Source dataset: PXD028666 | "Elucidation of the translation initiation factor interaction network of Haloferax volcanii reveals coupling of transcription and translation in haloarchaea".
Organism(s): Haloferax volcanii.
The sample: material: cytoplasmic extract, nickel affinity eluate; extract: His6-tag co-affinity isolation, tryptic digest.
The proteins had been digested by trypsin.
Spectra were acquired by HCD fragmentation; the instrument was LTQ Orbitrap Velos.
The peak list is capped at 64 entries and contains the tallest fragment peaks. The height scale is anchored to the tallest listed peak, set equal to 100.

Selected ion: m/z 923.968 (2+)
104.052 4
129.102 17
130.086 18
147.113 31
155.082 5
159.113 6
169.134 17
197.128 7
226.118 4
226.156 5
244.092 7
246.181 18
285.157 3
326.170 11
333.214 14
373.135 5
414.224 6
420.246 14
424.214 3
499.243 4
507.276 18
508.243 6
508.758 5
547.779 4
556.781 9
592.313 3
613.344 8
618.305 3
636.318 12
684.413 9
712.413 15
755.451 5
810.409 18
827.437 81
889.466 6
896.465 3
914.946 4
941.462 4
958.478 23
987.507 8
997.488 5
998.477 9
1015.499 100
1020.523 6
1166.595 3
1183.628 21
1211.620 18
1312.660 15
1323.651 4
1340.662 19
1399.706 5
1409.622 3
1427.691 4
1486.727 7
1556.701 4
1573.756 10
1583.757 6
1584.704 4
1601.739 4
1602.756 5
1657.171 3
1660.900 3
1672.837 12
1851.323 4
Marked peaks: y1 +K at 147.113; y2 +V at 246.181; y3 +S at 333.214; y4 +S at 420.246; y5 +S at 507.276; y6 +E at 636.318; y9 +GPV at 889.466; b6 at 613.344; b7 +V at 712.413; b8 +D at 827.437; b9 +M at 958.478; b10 +G at 1015.499; b11^2 +P at 556.781; b12 +V at 1211.620; b13 +E at 1340.662; b14 +S at 1427.691; b16 +SS at 1601.739; y1-H2O at 129.102; y1-NH3 at 130.086; y6-H2O at 618.305; y17-H2O at 1672.837; b8-NH3 at 810.409; b9-NH3 at 941.462; b10-H2O at 997.488; b10-NH3 at 998.477; b10-H2O^2 at 499.243; b11-H2O^2 at 547.779; b13-NH3 at 1323.651; b16-H2O at 1583.757; a7 at 684.413; a10 at 987.507; a12 at 1183.628; a13 at 1312.660; a14 at 1399.706; a16 at 1573.756; internal GP at 155.082; internal PV-CO at 169.134; internal PV at 197.128; internal PVE at 326.170; imm M at 104.052
First choice: RLGGQTVDMGPVESSSVK
Confidence: 0.99
Monoisotopic mass: 1845.9255 Da
Bonds covered: 12 of 17
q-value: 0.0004